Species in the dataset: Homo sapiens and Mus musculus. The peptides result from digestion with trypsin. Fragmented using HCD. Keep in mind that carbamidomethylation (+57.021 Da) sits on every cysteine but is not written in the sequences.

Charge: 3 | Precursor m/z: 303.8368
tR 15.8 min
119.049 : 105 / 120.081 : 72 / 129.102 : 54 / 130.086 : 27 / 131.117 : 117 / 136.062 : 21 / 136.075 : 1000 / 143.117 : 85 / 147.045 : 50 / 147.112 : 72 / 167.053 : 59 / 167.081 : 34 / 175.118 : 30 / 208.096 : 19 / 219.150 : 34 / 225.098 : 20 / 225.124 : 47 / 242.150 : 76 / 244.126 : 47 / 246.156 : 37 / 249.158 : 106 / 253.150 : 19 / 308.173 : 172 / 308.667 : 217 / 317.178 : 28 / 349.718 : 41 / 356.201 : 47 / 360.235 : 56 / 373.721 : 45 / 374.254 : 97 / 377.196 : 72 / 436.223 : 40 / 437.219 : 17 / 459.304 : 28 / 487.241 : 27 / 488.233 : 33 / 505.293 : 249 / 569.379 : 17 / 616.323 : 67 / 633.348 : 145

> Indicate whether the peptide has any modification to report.
No.

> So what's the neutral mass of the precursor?
Result 908.489 Da; calc: (m/z − 1.00728) × 3.

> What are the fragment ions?
y_1 (147.112); y_3 (374.254); y_4 (505.293); y_4²⁺ (253.150); y_5 (633.348); y_5²⁺ (317.178); y_6²⁺ (373.721); y_1-H2O (129.102); y_1-NH3 (130.086); y_5-NH3 (616.323); y_5-NH3²⁺ (308.667); a_2 (249.158); internal-LQ (242.150); internal-QMAR (487.241); immonium Y (136.075)

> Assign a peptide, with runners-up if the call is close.
YLQMARK
How sure: 0.99
Next best: none

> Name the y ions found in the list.
y1, y3, y4, y5 and y6.

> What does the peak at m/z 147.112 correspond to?
The peak at m/z 147.112 is y_1: the last residue (K), charge 1+.